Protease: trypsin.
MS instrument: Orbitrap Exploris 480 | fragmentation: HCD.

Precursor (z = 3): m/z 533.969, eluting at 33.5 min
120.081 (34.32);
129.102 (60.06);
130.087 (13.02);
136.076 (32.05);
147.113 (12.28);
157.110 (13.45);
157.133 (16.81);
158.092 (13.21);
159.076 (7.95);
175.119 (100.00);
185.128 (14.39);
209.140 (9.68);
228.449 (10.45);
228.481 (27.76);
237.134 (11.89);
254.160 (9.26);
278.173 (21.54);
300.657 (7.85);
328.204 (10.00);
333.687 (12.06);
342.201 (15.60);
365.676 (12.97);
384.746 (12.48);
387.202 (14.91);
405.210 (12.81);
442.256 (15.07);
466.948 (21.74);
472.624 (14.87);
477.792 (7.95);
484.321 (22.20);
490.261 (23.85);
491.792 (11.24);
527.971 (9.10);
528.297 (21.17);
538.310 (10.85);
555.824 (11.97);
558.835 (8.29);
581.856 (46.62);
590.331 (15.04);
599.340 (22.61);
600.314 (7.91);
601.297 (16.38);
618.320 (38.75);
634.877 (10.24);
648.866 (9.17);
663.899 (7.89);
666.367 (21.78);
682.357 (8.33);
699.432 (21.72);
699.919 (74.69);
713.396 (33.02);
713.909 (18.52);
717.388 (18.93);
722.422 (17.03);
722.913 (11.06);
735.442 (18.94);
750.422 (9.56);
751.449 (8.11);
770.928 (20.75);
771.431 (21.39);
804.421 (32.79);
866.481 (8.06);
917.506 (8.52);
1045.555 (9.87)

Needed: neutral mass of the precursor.
It comes to 1598.885 Da, via (m/z − 1.00728) × 3.

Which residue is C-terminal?
The residue is arginine (R).

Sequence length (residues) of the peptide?
Residues: 13.

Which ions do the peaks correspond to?
175.12 → y1
490.26 → y4
618.32 → y5
717.39 → y6
804.42 → y7
917.51 → y8
1045.56 → y9
157.11 → b2²⁺
278.17 → b4²⁺
342.20 → b5²⁺
442.26 → b7²⁺
491.79 → b8²⁺
555.82 → b9²⁺
599.34 → b10²⁺
648.87 → b11²⁺
713.40 → b12²⁺
158.09 → y1-NH3
600.31 → y5-H2O
601.30 → y5-NH3
300.66 → y5-H2O²⁺
538.31 → b4-NH3
666.37 → b5-NH3
333.69 → b5-NH3²⁺
866.48 → b7-NH3
590.33 → b10-H2O²⁺
527.97 → prec-H2O³⁺
528.30 → prec-NH3³⁺

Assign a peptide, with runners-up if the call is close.
- RRLEQLSVQSVER [0.99]

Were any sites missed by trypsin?
The sequence shows 2: after R1 and R2.